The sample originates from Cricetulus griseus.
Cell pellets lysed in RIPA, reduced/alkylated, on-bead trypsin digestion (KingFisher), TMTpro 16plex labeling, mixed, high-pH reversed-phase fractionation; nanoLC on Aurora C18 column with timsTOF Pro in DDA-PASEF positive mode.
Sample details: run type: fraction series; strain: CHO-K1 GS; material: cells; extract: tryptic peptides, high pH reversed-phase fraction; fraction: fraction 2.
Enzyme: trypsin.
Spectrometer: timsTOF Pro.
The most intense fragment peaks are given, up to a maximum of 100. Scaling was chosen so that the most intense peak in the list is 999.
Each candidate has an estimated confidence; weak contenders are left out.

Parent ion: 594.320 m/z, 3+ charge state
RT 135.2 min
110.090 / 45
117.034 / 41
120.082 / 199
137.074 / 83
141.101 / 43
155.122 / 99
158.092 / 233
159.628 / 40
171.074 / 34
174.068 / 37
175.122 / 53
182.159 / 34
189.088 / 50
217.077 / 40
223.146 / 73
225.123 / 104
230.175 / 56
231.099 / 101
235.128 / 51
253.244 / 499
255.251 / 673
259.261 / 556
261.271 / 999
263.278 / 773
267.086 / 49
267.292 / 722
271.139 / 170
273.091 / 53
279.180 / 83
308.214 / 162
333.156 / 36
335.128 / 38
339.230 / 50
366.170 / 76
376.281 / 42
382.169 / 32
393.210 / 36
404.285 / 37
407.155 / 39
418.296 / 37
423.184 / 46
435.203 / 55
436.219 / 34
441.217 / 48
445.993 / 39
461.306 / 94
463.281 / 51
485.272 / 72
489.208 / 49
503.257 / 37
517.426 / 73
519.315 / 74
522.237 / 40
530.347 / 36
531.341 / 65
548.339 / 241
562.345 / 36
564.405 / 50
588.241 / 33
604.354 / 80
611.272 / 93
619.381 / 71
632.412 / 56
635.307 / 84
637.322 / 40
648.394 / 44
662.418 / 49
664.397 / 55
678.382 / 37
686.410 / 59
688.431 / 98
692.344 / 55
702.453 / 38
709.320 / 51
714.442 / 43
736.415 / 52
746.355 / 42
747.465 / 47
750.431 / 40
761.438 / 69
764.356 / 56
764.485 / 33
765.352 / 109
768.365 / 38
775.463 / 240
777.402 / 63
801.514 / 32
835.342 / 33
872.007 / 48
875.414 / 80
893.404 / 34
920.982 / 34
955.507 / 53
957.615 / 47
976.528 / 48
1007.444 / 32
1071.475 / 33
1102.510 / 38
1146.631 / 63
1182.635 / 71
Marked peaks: 175.122 [y1]; 435.203 [y3]; 522.237 [y4]; 635.307 [y5]; 764.356 [y6]; 893.404 [y7]; 404.285 [b1]; 461.306 [b2]; 548.339 [b3]; 775.463 [b5]; 1146.631 [b8]; 158.092 [y1-NH3]; 746.355 [y6-H2O]; 1102.510 [y9-H2O]; 376.281 [a1]; 747.465 [a5]
Putative peptide: (tmtpro)-VGSLNLEELSEMR (confidence 90%)
Mods: a TMTpro tag on the N-terminus | Elemental formula: C69[13C]7H130N18[15N]2O26S | Theoretical neutral mass: 1779.9361 Da | Intensity explained: 14% | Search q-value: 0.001 | Peptide ends: one end was not made by the enzyme | Residues the ladder does not order: L4-N5, E11-M12